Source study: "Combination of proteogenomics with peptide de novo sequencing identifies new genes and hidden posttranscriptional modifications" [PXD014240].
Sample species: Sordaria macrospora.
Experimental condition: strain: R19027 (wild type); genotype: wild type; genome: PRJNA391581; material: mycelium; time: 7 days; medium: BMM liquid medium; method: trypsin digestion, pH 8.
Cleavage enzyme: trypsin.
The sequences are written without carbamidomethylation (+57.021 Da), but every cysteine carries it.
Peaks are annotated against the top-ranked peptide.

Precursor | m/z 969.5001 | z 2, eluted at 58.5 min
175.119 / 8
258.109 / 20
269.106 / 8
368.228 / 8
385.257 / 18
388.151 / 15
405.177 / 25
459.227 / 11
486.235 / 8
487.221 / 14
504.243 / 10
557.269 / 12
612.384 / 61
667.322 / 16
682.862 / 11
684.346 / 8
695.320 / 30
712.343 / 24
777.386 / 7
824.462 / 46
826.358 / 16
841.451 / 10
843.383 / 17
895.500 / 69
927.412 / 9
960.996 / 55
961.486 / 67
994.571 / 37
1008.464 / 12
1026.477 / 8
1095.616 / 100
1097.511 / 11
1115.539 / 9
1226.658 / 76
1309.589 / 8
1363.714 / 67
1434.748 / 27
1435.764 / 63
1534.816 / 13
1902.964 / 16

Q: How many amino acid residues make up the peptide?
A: Residues: 17.

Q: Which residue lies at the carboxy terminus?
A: Arginine, R.

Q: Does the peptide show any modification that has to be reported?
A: None.

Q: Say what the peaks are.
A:
1095.616	y10
1226.658	y11
895.500	y8
1363.714	y12
612.384	y5
824.462	y7
994.571	y9
695.320	b6-NH3
1434.748	y13
405.177	b3
712.343	b6
258.109	b2
385.257	y3
843.383	b7
826.358	b7-NH3
388.151	b3-NH3
487.221	b4-NH3
557.269	b5-H2O
1097.511	b10-NH3
504.243	b4
927.412	b8-NH3
175.119	y1
368.228	y3-NH3
1026.477	b9-NH3
269.106	internal HM
1309.589	b12-NH3
486.235	b4-H2O
684.346	a6

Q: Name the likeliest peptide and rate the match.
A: QEFVAHMTVAPDNLPLR (confidence 99%)

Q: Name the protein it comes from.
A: NTF2-like domain-containing protein (SMACR_05855, A0A8S8ZIM7), residues 233 to 249.

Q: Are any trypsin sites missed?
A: No.

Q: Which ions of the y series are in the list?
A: y1, y3, y5, y7, y8, y9, y10, y11, y12 and y13.